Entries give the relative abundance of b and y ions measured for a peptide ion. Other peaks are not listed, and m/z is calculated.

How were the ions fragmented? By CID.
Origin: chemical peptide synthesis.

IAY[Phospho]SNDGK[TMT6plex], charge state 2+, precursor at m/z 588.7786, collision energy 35
	185.13,5 [b_2]
	331.69,12 [y_4^2+]
	375.20,2 [y_5^2+]
	376.28,27 [y_1]
	428.16,52 [b_3]
	433.30,100 [y_2]
	496.72,16 [y_6^2+]
	515.19,22 [b_4]
	532.24,31 [y_7^2+]
	548.32,58 [y_3]
	629.23,14 [b_5]
	662.37,33 [y_4]
	744.26,35 [b_6]
	749.40,67 [y_5]
	801.28,4 [b_7]
	992.43,34 [y_6]
	1063.47,2 [y_7]

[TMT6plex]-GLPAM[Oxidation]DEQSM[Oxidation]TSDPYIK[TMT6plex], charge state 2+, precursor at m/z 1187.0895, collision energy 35
	376.28,7 [y_1]
	400.28,4 [b_2]
	489.36,4 [y_2]
	749.48,100 [y_4]
	830.43,9 [b_6]
	864.50,2 [y_5]
	951.53,2 [y_6]
	959.47,4 [b_7]
	987.46,2 [y_15^2+]
	1052.58,2 [y_7]
	1087.53,2 [b_8]
	1543.75,7 [y_11]
	1624.70,36 [b_13]
	1973.90,2 [y_15]
	1997.90,2 [b_16]

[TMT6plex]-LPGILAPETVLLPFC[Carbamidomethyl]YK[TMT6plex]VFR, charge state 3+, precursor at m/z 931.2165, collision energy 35
	343.25,12 [b_1]
	497.33,2 [b_3]
	610.41,7 [b_4]
	673.37,24 [y_8^2+]
	723.50,11 [b_5]
	729.91,9 [y_9^2+]
	778.51,1 [y_4]
	786.45,6 [y_10^2+]
	794.53,51 [b_6]
	835.99,2 [y_11^2+]
	886.51,7 [y_12^2+]
	941.58,1 [y_5]
	999.56,23 [y_14^2+]
	1020.63,3 [b_8]
	1035.08,9 [y_15^2+]
	1091.62,8 [y_16^2+]
	1101.61,2 [y_6]
	1121.68,2 [b_9]
	1148.16,2 [y_17^2+]
	1176.67,2 [y_18^2+]
	1186.20,2 [b_17^2+]
	1220.75,4 [b_10]
	1225.20,100 [y_19^2+]
	1235.73,2 [b_18^2+]
	1248.68,3 [y_7]
	1309.27,6 [b_19^2+]
	1333.83,5 [b_11]
	1345.73,68 [y_8]
	1446.91,6 [b_12]
	1458.81,11 [y_9]
	1571.90,8 [y_10]
	1670.97,2 [y_11]
	1772.01,1 [y_12]
	1998.11,5 [y_14]

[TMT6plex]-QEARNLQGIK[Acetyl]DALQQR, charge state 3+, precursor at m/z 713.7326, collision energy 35
	303.18,1 [y_2]
	357.71,3 [b_4^2+]
	358.23,6 [b_1]
	414.73,3 [b_5^2+]
	431.24,2 [y_3]
	471.27,1 [b_6^2+]
	487.27,13 [b_2]
	535.30,7 [b_7^2+]
	544.32,3 [y_4]
	558.31,2 [b_3]
	563.81,5 [b_8^2+]
	599.83,1 [y_10^2+]
	615.36,53 [y_5]
	620.35,9 [b_9^2+]
	656.37,1 [y_11^2+]
	705.41,7 [b_10^2+]
	730.38,9 [y_6]
	762.92,100 [b_11^2+]
	798.44,18 [b_12^2+]
	826.96,33 [y_14^2+]
	828.45,7 [b_5]
	854.98,12 [b_13^2+]
	891.48,7 [y_15^2+]
	900.49,9 [y_7]
	919.01,15 [b_14^2+]
	941.54,1 [b_6]
	983.04,10 [b_15^2+]
	1013.57,2 [y_8]
	1069.60,2 [b_7]
	1070.60,9 [y_9]
	1198.65,2 [y_10]
	1239.70,3 [b_9]
	1311.74,1 [y_11]

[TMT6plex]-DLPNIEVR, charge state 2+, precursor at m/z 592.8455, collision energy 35
	175.12,6 [y_1]
	274.19,64 [y_2]
	345.20,35 [b_1]
	403.23,1 [y_3]
	458.28,25 [b_2]
	516.31,2 [y_4]
	555.33,2 [b_3]
	630.36,1 [y_5]
	669.38,22 [b_4]
	727.41,29 [y_6]
	782.46,18 [b_5]
	840.49,36 [y_7]
	911.50,100 [b_6]
	1010.57,14 [b_7]